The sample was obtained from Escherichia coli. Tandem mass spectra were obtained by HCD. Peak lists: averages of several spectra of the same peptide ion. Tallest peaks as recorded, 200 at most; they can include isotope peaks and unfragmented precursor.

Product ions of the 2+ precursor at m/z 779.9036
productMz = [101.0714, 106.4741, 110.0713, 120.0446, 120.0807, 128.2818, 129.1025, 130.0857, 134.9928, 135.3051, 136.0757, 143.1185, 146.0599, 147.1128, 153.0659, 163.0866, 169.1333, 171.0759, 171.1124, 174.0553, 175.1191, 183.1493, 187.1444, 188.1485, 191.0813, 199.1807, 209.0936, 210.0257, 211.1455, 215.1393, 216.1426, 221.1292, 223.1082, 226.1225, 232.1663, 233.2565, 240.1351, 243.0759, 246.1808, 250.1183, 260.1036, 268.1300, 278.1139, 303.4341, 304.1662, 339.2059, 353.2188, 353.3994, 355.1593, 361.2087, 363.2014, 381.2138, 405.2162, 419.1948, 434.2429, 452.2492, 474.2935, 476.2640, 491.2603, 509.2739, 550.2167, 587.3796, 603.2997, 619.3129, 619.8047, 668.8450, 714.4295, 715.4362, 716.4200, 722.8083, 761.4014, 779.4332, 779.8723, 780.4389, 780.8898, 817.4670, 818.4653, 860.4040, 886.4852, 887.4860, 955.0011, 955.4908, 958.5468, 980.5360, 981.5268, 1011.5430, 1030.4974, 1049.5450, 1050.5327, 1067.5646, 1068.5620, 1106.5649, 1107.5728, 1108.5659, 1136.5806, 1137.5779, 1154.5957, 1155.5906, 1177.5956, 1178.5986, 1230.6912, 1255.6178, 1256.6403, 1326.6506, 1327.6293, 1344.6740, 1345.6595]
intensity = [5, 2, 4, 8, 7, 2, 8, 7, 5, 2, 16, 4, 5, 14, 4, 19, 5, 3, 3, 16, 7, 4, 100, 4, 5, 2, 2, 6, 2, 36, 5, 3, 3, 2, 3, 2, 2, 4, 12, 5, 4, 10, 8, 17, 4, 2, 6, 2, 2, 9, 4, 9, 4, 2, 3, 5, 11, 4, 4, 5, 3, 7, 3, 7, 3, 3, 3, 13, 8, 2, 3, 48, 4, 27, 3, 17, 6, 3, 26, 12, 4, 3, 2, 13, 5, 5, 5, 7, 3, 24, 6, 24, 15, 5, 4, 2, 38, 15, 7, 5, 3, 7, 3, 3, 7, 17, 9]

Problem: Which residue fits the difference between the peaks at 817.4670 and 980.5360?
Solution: Observed 163.0690, residue mass 163.0633, matched to tyrosine (Y).

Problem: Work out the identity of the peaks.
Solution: y1 = 147.1128; y2 = 246.1808; y3 = 361.2087; y4 = 474.2935; y5 = 587.3796; y6 = 716.4200; y7 = 817.4670; y8 = 980.5360; y9 = 1067.5646; y10 = 1154.5957; y11 = 1344.6740; b2 = 215.1393; b3 = 405.2162; y1-H2O = 129.1025; y1-NH3 = 130.0857; y9-H2O = 1049.5450; y9-NH3 = 1050.5327; y10-H2O = 1136.5806; y11-H2O = 1326.6506; a2 = 187.1444; internal W[Trp->Kynurenin]S-CO = 250.1183; internal W[Trp->Kynurenin]S-H2O = 260.1036; internal W[Trp->Kynurenin]S = 278.1139; internal LW[Trp->Kynurenin] = 304.1662; immonium Y = 136.0757; a2 13C = 188.1485; b2 13C = 216.1426; y7 13C = 818.4653; y8 13C = 981.5268; y9 13C = 1068.5620; y10-H2O 13C = 1137.5779; y10 13C = 1155.5906; y11 13C = 1345.6595

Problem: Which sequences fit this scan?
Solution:
  TLW[Trp->Kynurenin]SSYTEIIDVK	0.99

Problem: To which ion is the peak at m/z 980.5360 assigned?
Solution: The identity of the m/z 980.5360 peak is y8: the last 8 residues (YTEIIDVK), charge 1+.

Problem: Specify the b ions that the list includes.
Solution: b2 and b3.

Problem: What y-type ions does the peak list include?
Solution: y1, y2, y3, y4, y5, y6, y7, y8, y9, y10 and y11.